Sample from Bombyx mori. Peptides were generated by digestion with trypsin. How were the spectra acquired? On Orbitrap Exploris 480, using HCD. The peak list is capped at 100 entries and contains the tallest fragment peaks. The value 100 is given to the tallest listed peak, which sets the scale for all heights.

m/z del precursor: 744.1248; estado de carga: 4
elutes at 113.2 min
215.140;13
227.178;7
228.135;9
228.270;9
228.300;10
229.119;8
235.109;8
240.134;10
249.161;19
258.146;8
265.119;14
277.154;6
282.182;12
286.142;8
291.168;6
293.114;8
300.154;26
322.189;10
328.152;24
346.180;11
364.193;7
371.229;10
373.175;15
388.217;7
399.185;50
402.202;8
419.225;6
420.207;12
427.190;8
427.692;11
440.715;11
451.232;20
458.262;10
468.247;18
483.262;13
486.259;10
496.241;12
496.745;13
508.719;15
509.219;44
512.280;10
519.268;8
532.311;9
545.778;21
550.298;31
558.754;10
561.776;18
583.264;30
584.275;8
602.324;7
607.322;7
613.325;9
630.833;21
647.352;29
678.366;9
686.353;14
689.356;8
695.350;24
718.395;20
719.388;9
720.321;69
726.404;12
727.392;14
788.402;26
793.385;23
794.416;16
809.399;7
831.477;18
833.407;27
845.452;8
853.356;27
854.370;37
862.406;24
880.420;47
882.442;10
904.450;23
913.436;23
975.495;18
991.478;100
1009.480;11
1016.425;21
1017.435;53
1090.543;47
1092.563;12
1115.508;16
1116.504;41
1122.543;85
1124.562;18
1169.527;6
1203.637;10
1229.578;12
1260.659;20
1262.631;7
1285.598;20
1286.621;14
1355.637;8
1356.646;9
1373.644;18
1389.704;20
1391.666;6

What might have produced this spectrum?
LAEHVGADSLEYLSVEGLVSAIHYNMR (prob. 99%)

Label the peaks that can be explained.
228.135 -> VGA internal, 229.119 -> VE internal, 240.134 -> VSA-H2O internal, 249.161 -> YL-CO internal, 258.146 -> VSA internal, 265.119 -> EY-CO internal, 277.154 -> YL internal, 286.142 -> VEG internal, 293.114 -> EY internal, 300.154 -> EGL internal, 322.189 -> AIH internal, 364.193 -> y9+++, 371.229 -> LVSA internal, 373.175 -> SVEG internal, 420.207 -> y3+, 440.715 -> b9++, 451.232 -> b4+, 496.241 -> y8++, 496.745 -> y8++ iso1, 545.778 -> y9++, 550.298 -> b5+, 561.776 -> b11++, 583.264 -> y4+, 602.324 -> y10++, 607.322 -> b6+, 630.833 -> y11++, 678.366 -> b7+, 686.353 -> y12-H2O++, 695.350 -> y12++, 720.321 -> y5+, 788.402 -> y14++, 793.385 -> b8+, 833.407 -> y6+, 862.406 -> b9-H2O+, 880.420 -> b9+, 904.450 -> y7+, 975.495 -> b10-H2O+, 991.478 -> y8+, 1090.543 -> y9+, 1122.543 -> b11+, 1203.637 -> y10+, 1260.659 -> y11+, 1285.598 -> b12+, 1389.704 -> y12+, 1391.666 -> b26-NH3++

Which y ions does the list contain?
y3, y4, y5, y6, y7, y8, y9, y10, y11, y12 and y14.

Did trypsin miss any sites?
Missed cleavages: none.

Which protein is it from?
Amidophosphoribosyltransferase (A0A8R2R3B9), residues 750 to 776 (shared; other genes: 2).